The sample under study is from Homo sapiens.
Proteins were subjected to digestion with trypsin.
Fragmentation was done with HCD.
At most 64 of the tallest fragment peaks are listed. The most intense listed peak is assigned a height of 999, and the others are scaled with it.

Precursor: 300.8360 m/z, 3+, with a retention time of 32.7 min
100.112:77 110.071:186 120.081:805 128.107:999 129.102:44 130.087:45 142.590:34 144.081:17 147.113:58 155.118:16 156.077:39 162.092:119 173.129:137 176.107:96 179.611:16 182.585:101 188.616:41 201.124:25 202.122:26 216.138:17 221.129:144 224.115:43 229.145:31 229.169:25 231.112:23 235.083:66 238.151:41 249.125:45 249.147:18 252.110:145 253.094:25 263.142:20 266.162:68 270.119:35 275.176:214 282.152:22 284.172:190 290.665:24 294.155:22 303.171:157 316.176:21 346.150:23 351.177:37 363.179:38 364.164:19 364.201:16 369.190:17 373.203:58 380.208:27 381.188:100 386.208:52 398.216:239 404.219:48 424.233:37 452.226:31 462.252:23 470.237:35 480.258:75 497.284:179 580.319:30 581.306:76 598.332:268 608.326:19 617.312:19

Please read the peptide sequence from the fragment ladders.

A precursor at m/z 300.8360 with charge 3+ means a neutral mass of 899.486 Da.

y-ion ladder, read starting at the C-terminus, from H2O plus a proton (19.018):
y1 147.113: +128.095 = K
y2 284.172: +137.059 = H
y3 398.216: +114.044 = N
y4 497.284: +99.068 = V
y5 598.332: +101.048 = T
From: last y ion; to: whole peptide (MH+); difference: 302.16 = residues not identified by this step

With a proton (1.007) as the starting point, the b ladder from the N-terminus reads:
b? 303.171: +302.164 = residues not identified by this step
b? 404.219: +101.048 = T

Partial sequence: [302.164 Da]TVNHK.

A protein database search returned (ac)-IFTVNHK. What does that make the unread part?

Gap 302.164 -> (ac)-IF (302.163)
Total: 899.487 Da calculated, 899.486 Da from the precursor.

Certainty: 99%
Ion assignments: 128.107 a_1 | 120.081 F immonium | 598.332 y_5 | 398.216 y_3 | 275.176 a_2 | 284.172 y_2 | 110.071 H immonium | 497.284 y_4 | 303.171 b_2 | 252.110 NH internal | 221.129 FT-CO internal | 173.129 TV-CO internal | 381.188 y_3-NH3 | 581.306 y_5-NH3 | 480.258 y_4-NH3 | 266.162 y_2-H2O | 147.113 y_1 | 373.203 y_6^2 | 386.208 b_3-H2O | 404.219 b_3 | 249.125 FT internal | 130.087 y_1-NH3 | 129.102 y_1-H2O | 224.115 NH-CO internal | 351.177 VNH internal | 142.590 y_2^2 | 452.226 TVNH internal | 580.319 y_5-H2O | 380.208 y_3-H2O | 201.124 TV internal | 290.665 y_5-H2O^2 | 231.112 FT-H2O internal | 249.147 y_4^2 | 364.201 y_6-H2O^2